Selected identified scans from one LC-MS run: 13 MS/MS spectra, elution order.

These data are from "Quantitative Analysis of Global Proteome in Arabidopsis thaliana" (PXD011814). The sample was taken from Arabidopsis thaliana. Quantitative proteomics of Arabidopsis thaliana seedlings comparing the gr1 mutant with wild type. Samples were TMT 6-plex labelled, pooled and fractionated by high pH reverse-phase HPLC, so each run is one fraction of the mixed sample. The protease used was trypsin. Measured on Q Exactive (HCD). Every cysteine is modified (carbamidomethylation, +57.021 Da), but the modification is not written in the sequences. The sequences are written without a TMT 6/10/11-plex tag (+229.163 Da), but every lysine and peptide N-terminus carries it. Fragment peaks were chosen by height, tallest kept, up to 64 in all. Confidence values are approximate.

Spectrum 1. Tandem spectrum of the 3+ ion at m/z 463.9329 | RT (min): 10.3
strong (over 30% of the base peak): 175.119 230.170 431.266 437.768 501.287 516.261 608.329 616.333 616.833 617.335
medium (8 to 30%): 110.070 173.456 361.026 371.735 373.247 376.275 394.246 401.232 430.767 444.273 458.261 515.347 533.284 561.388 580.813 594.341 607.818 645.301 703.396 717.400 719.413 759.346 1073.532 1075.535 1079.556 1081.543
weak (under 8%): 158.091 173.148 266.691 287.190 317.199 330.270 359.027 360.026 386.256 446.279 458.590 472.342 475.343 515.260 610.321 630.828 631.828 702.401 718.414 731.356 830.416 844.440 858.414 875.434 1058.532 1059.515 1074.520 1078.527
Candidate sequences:
1) GNDENVKR	99%
Mods: only the fixed ones | Calculated mass: 1388.7778 Da
Assignments: {"175.12": "y1", "266.69": "y2++", "373.25": "y4++", "437.77": "y5++", "287.19": "b1", "401.23": "b2", "516.26": "b3", "645.30": "b4", "759.35": "b5", "858.41": "b6", "158.09": "y1-NH3", "515.35": "y2-NH3", "830.42": "a6", "458.26": "parent-NH3+++", "230.17": "whole tag"}

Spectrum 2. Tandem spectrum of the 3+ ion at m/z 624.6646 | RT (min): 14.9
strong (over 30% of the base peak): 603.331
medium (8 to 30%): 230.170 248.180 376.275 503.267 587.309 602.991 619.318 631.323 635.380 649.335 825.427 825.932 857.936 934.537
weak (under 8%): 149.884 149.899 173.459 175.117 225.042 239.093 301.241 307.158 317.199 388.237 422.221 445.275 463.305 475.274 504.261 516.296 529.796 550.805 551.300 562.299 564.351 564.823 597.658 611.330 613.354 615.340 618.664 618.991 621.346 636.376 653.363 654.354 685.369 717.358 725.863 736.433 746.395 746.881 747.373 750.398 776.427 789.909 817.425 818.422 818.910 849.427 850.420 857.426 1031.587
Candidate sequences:
1) SADM[+15.9949]KDDMQK	99%
Mods: oxidation on M4 | Calculated mass: 1870.9737 Da
Assignments: {"376.28": "y1", "635.38": "y3", "750.40": "y4", "685.37": "y7++", "317.20": "b1", "388.24": "b2", "503.27": "b3", "619.32": "b7++", "603.33": "y6-NH3++", "653.36": "y7-CH4SO++", "475.27": "a3", "618.66": "parent-H2O+++", "618.99": "parent-NH3+++", "230.17": "whole tag"}

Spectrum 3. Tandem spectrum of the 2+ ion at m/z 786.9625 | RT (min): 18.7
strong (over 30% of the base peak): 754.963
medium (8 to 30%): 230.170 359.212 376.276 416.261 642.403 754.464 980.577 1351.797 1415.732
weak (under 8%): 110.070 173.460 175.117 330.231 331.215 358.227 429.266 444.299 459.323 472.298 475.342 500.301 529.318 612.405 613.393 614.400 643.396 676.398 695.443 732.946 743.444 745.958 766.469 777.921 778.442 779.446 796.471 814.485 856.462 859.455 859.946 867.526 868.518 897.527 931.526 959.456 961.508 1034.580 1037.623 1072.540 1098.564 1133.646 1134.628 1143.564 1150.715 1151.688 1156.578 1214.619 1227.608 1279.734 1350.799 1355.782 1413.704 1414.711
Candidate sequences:
1) ELGITAM[+15.9949]HVK	99%
Mods: oxidation on M7 | Calculated mass: 1571.9111 Da
Assignments: {"376.28": "y1", "475.34": "y2", "612.41": "y3", "931.53": "y6", "359.21": "b1", "472.30": "b2", "529.32": "b3", "642.40": "b4", "743.44": "b5", "814.49": "b6", "961.51": "b7", "1098.56": "b8", "695.44": "y4-CH4SO", "867.53": "y6-CH4SO", "1037.62": "y8-CH4SO", "1150.72": "y9-CH4SO", "796.47": "b6-H2O", "897.53": "b7-CH4SO", "1034.58": "b8-CH4SO", "1133.65": "b9-CH4SO", "331.22": "a1", "444.30": "a2", "754.96": "parent-CH4SO++", "778.44": "parent-NH3++", "110.07": "H immonium", "230.17": "whole tag"}

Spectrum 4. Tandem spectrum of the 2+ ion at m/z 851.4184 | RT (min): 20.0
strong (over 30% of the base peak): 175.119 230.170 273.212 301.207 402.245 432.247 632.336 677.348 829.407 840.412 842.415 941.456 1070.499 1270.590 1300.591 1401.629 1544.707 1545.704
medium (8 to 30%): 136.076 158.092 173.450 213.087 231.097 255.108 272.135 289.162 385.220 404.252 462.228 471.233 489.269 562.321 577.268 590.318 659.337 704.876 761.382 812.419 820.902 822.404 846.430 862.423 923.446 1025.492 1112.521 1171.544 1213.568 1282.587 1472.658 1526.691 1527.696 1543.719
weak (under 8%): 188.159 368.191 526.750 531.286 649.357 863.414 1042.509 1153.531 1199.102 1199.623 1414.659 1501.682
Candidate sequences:
1) AMGTSYTETELNR	99%
Mods: only the fixed ones | Calculated mass: 1700.8242 Da | Source protein: Probable calcium-binding protein CML27 (CML27, Q9LE22)
Assignments: {"175.12": "y1", "289.16": "y2", "402.25": "y3", "531.29": "y4", "632.34": "y5", "761.38": "y6", "862.42": "y7", "1025.49": "y8", "1112.52": "y9", "1213.57": "y10", "1270.59": "y11", "1401.63": "y12", "301.21": "b1", "432.25": "b2", "489.27": "b3", "590.32": "b4", "677.35": "b5", "840.41": "b6", "941.46": "b7", "1070.50": "b8", "1171.54": "b9", "1300.59": "b10", "158.09": "y1-NH3", "272.14": "y2-NH3", "385.22": "y3-NH3", "659.34": "b5-H2O", "822.40": "b6-H2O", "923.45": "b7-H2O", "1153.53": "b9-H2O", "1282.59": "b10-H2O", "273.21": "a1", "404.25": "a2", "562.32": "a4", "649.36": "a5", "812.42": "a6", "1042.51": "a8", "842.42": "parent-H2O++", "213.09": "internal-TE-H2O", "231.10": "internal-TE", "136.08": "Y immonium", "230.17": "whole tag"}

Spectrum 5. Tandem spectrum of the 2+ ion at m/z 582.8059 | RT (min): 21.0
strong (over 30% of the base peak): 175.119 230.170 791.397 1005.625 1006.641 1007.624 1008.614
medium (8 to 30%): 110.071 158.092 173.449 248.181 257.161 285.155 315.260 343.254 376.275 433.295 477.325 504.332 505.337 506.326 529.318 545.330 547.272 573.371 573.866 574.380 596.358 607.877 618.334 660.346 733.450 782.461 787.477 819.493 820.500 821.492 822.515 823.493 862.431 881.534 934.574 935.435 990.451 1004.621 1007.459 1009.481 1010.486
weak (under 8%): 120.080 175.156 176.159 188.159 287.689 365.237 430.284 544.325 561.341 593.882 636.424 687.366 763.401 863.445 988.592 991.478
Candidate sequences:
1) GMELMAQR	90%
Mods: only the fixed ones | Calculated mass: 1163.5994 Da
Assignments: {"175.12": "y1", "618.33": "y5", "547.27": "b3", "660.35": "b4", "791.40": "b5", "862.43": "b6", "158.09": "y1-NH3", "763.40": "a5", "230.17": "whole tag"}

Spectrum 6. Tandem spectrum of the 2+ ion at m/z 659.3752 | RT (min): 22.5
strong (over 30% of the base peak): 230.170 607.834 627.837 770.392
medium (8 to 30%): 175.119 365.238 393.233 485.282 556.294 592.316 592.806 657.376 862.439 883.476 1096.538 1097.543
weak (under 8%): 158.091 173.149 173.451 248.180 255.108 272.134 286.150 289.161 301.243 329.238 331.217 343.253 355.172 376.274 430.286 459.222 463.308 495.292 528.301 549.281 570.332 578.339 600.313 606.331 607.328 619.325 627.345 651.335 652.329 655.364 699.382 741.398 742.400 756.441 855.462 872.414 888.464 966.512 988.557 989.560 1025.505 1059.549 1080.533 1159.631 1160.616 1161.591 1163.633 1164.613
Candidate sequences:
1) TVFYDSK	90%
Mods: only the fixed ones | Calculated mass: 1316.7382 Da
Assignments: {"376.27": "y1", "463.31": "y2", "578.34": "y3", "741.40": "y4", "888.46": "y5", "331.22": "b1", "430.29": "b2", "855.46": "b5", "230.17": "whole tag"}

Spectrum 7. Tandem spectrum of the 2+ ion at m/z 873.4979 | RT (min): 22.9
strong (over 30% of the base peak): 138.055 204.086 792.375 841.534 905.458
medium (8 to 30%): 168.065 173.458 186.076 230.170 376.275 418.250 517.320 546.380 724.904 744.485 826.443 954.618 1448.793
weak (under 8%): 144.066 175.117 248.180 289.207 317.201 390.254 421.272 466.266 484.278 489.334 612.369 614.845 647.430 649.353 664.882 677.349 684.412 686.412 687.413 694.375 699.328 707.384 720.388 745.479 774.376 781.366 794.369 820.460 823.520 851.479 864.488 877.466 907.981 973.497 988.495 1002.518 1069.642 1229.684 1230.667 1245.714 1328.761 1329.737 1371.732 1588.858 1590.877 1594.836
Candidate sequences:
1) STVCDIPPTGLK	99%
Mods: only the fixed ones | Calculated mass: 1744.9799 Da
Assignments: {"376.28": "y1", "546.38": "y3", "647.43": "y4", "744.49": "y5", "841.53": "y6", "421.27": "y6++", "954.62": "y7", "1069.64": "y8", "1229.68": "y9", "1328.76": "y10", "664.88": "y10++", "317.20": "b1", "418.25": "b2", "517.32": "b3", "677.35": "b4", "792.38": "b5", "905.46": "b6", "1002.52": "b7", "823.52": "y6-H2O", "774.38": "b5-H2O", "289.21": "a1", "390.25": "a2", "649.35": "a4", "877.47": "a6", "864.49": "parent-H2O++", "466.27": "internal-PPTGL", "230.17": "whole tag"}

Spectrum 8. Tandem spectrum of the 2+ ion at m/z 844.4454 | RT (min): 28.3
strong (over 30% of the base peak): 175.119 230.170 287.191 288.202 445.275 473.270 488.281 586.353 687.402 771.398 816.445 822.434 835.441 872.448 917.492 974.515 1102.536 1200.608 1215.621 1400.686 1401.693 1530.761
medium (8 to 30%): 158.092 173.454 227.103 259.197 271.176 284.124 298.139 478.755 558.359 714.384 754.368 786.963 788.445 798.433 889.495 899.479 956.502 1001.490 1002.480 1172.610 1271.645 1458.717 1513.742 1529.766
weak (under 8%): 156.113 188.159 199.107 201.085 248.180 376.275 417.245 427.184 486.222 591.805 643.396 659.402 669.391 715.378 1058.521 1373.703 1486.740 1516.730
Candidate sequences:
1) GWLTETGPEAELR	99%
Mods: only the fixed ones | Calculated mass: 1686.8780 Da
Assignments: {"175.12": "y1", "288.20": "y2", "417.25": "y3", "488.28": "y4", "771.40": "y7", "872.45": "y8", "1001.49": "y9", "1102.54": "y10", "1215.62": "y11", "1401.69": "y12", "287.19": "b1", "473.27": "b2", "586.35": "b3", "687.40": "b4", "816.45": "b5", "917.49": "b6", "974.52": "b7", "1200.61": "b9", "1271.65": "b10", "1400.69": "b11", "158.09": "y1-NH3", "271.18": "y2-NH3", "754.37": "y7-NH3", "669.39": "b4-H2O", "798.43": "b5-H2O", "899.48": "b6-H2O", "956.50": "b7-H2O", "259.20": "a1", "445.28": "a2", "558.36": "a3", "788.45": "a5", "889.50": "a6", "1172.61": "a9", "835.44": "parent-H2O++", "199.11": "internal-PE-CO", "201.09": "internal-EA", "227.10": "internal-PE", "284.12": "internal-GPE", "298.14": "internal-PEA", "427.18": "internal-PEAE", "230.17": "whole tag"}

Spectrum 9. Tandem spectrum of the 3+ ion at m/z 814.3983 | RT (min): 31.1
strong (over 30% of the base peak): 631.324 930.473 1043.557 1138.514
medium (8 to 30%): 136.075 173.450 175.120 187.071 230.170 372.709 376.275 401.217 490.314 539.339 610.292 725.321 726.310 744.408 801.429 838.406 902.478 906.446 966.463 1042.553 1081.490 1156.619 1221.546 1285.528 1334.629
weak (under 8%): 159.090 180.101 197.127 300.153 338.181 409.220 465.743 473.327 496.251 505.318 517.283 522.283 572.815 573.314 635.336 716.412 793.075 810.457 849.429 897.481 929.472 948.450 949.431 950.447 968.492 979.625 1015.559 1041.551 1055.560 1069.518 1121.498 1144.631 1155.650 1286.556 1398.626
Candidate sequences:
1) SAENLGELLM[+15.9949]GDQIDNSAYR	99%
Mods: oxidation on M10 | Calculated mass: 2440.1743 Da
Assignments: {"175.12": "y1", "338.18": "y2", "409.22": "y3", "496.25": "y4", "610.29": "y5", "725.32": "y6", "838.41": "y7", "966.46": "y8", "1081.49": "y9", "1138.51": "y10", "1398.63": "y12", "517.28": "b3", "631.32": "b4", "744.41": "b5", "801.43": "b6", "930.47": "b7", "1043.56": "b8", "948.45": "y8-H2O", "949.43": "y8-NH3", "1221.55": "y11-CH4SO", "1334.63": "y12-CH4SO", "716.41": "a5", "902.48": "a7", "1015.56": "a8", "187.07": "internal-GE", "300.15": "internal-LGE", "136.08": "Y immonium", "230.17": "whole tag"}

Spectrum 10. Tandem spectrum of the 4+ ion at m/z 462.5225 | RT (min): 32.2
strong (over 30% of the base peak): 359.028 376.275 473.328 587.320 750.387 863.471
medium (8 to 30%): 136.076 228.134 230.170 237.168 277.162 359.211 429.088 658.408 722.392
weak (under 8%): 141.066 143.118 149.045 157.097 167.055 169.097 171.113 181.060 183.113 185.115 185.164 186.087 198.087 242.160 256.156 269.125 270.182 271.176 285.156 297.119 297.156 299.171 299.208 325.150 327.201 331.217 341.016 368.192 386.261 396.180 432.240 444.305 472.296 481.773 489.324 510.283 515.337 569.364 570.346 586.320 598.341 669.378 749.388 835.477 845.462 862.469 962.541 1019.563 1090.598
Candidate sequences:
1) ELDYLVGAVANPK	99%
Mods: only the fixed ones | Calculated mass: 1846.0606 Da
Assignments: {"376.28": "y1", "473.33": "y2", "237.17": "y2++", "658.41": "y4", "359.21": "b1", "472.30": "b2", "587.32": "b3", "750.39": "b4", "863.47": "b5", "962.54": "b6", "1019.56": "b7", "1090.60": "b8", "569.36": "y3-H2O", "570.35": "y3-NH3", "845.46": "b5-H2O", "331.22": "a1", "444.31": "a2", "722.39": "a4", "835.48": "a5", "143.12": "internal-AV-CO", "157.10": "internal-VG", "171.11": "internal-AV", "186.09": "internal-AN", "228.13": "internal-VGA", "270.18": "internal-LVG", "285.16": "internal-VAN", "299.17": "internal-GAVA", "327.20": "internal-VGAV", "136.08": "Y immonium", "230.17": "whole tag"}

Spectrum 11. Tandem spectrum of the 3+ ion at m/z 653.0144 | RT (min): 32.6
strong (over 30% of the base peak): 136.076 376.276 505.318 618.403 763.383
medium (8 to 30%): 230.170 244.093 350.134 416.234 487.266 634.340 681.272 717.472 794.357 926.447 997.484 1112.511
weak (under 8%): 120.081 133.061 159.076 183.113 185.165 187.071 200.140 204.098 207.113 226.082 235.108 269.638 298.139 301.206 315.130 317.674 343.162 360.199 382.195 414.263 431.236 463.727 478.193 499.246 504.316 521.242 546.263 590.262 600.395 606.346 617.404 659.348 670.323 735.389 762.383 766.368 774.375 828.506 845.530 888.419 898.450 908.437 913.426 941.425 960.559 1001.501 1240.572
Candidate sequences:
1) ADAFEYADQVLEK	99%
Mods: only the fixed ones | Calculated mass: 1956.0246 Da | Source protein: UPF0603 protein At1g54780, chloroplastic (At1g54780, Q9ZVL6)
Assignments: {"376.28": "y1", "505.32": "y2", "618.40": "y3", "717.47": "y4", "845.53": "y5", "960.56": "y6", "301.21": "b1", "416.23": "b2", "634.34": "b4", "763.38": "b5", "926.45": "b6", "997.48": "b7", "1112.51": "b8", "1240.57": "b9", "600.40": "y3-H2O", "828.51": "y5-NH3", "414.26": "y5-H2O++", "908.44": "b6-H2O", "606.35": "a4", "735.39": "a5", "898.45": "a6", "159.08": "internal-DA-CO", "187.07": "internal-DA", "207.11": "internal-YA-CO", "235.11": "internal-YA", "244.09": "internal-DQ", "315.13": "internal-ADQ", "343.16": "internal-DQV", "350.13": "internal-YAD", "478.19": "internal-YADQ", "120.08": "F immonium", "136.08": "Y immonium", "230.17": "whole tag"}

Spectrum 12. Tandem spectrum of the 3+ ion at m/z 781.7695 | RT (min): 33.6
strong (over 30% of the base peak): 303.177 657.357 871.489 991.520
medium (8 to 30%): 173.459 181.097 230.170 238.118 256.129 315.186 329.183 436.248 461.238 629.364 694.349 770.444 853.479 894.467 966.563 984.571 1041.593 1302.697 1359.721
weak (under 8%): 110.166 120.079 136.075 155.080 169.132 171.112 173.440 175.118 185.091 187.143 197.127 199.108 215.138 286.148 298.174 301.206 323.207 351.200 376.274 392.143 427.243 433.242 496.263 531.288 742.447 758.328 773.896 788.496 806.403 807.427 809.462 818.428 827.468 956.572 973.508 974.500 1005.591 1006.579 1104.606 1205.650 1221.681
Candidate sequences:
1) ACPVLTIGPTIPSIYLDQR	99%
Mods: only the fixed ones | Calculated mass: 2342.2871 Da
Assignments: {"175.12": "y1", "303.18": "y2", "531.29": "y4", "694.35": "y5", "807.43": "y6", "894.47": "y7", "991.52": "y8", "496.26": "y8++", "1104.61": "y9", "1205.65": "y10", "1302.70": "y11", "1359.72": "y12", "301.21": "b1", "461.24": "b2", "657.36": "b4", "770.44": "b5", "871.49": "b6", "984.57": "b7", "1041.59": "b8", "286.15": "y2-NH3", "973.51": "y8-H2O", "974.50": "y8-NH3", "853.48": "b6-H2O", "966.56": "b7-H2O", "1221.68": "b10-H2O", "433.24": "a2", "629.36": "a4", "742.45": "a5", "956.57": "a7", "155.08": "internal-GP", "169.13": "internal-PV-CO", "171.11": "internal-IG", "181.10": "internal-PT-H2O", "185.09": "internal-PS", "187.14": "internal-LT-CO", "197.13": "internal-PV", "199.11": "internal-PT", "215.14": "internal-LT", "238.12": "internal-GPT-H2O", "256.13": "internal-GPT", "298.17": "internal-IPS", "136.08": "Y immonium", "230.17": "whole tag"}

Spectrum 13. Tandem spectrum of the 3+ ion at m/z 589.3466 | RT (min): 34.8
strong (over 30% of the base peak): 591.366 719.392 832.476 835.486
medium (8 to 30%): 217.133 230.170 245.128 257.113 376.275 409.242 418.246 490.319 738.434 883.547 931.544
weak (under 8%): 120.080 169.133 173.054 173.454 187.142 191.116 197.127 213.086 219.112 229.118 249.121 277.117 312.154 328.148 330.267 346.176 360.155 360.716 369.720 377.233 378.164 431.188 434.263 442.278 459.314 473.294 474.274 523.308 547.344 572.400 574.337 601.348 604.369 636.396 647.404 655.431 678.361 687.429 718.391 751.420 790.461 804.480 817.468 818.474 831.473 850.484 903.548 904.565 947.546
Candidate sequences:
1) FGLGDLVPFTNK	99%
Mods: only the fixed ones | Calculated mass: 1765.0180 Da
Assignments: {"376.28": "y1", "490.32": "y2", "591.37": "y3", "738.43": "y4", "369.72": "y4++", "835.49": "y5", "418.25": "y5++", "434.26": "b2", "547.34": "b3", "604.37": "b4", "719.39": "b5", "832.48": "b6", "931.54": "b7", "473.29": "y2-NH3", "574.34": "y3-NH3", "360.72": "y4-H2O++", "409.24": "y5-H2O++", "601.35": "y9-H2O++", "804.48": "a6", "903.55": "a7", "169.13": "internal-VP-CO", "173.05": "internal-GD", "197.13": "internal-VP", "217.13": "internal-PF-CO", "229.12": "internal-DL", "245.13": "internal-PF", "249.12": "internal-FT", "346.18": "internal-PFT", "120.08": "F immonium", "230.17": "whole tag"}